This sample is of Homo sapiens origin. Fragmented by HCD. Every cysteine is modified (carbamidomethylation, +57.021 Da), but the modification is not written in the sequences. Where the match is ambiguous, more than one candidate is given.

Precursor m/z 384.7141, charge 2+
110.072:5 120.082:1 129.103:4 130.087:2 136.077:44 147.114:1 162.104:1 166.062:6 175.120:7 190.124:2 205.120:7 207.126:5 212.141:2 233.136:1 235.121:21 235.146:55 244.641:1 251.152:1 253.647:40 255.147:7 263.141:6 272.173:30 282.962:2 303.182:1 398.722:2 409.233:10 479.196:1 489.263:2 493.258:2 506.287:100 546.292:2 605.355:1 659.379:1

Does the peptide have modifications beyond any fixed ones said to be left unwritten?
None to report.

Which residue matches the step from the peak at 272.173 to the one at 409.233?
Here the gap is 137.060, a match for histidine (H) with its residue mass of 137.059.

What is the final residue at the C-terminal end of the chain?
Arginine [R].

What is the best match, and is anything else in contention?
YVPHPR (firm, 99%)

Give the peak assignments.
110.072: H immonium; 136.077: Y immonium; 175.120: y1; 207.126: PH-CO internal; 235.121: PH internal; 235.146: a2; 253.647: y4++; 255.147: y2-NH3; 263.141: b2; 272.173: y2; 303.182: y5++; 409.233: y3; 489.263: y4-NH3; 506.287: y4; 605.355: y5

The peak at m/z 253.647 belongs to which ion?
m/z 253.647: y4++, the last 4 residues (PHPR), charge 2+.

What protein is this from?
Large ribosomal subunit protein bL27m (MRPL27, Q9P0M9), residues 104 to 109.

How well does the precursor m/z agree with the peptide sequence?
Compared with the calculated m/z (384.7112), the error amounts to +7.5 ppm.